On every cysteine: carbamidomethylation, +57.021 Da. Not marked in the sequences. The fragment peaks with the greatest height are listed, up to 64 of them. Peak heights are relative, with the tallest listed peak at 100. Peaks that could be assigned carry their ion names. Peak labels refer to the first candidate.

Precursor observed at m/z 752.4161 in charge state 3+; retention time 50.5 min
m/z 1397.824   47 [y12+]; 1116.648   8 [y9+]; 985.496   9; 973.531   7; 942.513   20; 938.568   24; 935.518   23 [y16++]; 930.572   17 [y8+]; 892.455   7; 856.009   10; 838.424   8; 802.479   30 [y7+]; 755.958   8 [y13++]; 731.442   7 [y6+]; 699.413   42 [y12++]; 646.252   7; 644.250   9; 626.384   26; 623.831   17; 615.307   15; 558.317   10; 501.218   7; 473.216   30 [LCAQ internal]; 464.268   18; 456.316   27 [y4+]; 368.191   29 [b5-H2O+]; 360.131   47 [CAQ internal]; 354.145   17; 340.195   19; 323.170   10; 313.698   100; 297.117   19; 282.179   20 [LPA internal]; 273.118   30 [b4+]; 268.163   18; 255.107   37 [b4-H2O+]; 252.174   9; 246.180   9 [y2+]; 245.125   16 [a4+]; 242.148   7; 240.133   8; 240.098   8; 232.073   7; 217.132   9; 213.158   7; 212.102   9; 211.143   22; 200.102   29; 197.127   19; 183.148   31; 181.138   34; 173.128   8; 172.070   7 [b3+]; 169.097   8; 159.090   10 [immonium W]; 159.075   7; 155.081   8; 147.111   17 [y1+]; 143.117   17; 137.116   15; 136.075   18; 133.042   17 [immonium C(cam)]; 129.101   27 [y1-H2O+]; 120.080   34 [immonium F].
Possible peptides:
1) GGGTLCAQLPALWKAFQPLVK 99%
Mods: only the fixed ones
Chemical formula: C105H167N27O26S
Calculated monoisotopic mass: 2254.2296 Da
Precursor error: -1.4 ppm
Protein: Deoxyribonuclease-2-alpha (DNASE2, O00115)
Location: 322-342
Precursor neutral mass: 2254.226 Da

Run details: Species of origin: Homo sapiens. Fragmentation type: HCD.